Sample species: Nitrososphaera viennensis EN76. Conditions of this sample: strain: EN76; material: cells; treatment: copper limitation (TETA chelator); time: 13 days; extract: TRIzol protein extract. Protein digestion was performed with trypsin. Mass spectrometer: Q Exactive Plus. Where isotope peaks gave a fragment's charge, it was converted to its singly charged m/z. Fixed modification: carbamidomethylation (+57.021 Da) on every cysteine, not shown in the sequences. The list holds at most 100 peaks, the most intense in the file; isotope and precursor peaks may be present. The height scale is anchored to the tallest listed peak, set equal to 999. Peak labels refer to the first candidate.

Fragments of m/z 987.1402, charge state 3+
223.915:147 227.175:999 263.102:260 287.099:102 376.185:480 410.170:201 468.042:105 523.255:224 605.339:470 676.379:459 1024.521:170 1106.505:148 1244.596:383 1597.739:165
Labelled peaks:
b2 227.175
internal FD 263.102
internal LFD 376.185
internal FDF 410.170
internal LFDF 523.255
y5 605.339
y6 676.379
y9 1024.521
y11 1244.596
y14 1597.739
Possible sequences:
  ILFDFICNPIEHTDGYANYAPYGLR 0.90
Chemical formula: C137H195N33O39S
Mass error: -0.8 ppm
Intensity explained: 88%
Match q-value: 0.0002
Source protein: Radical SAM domain protein (NVIE_028400, A0A060HKS1)
Location: 56-80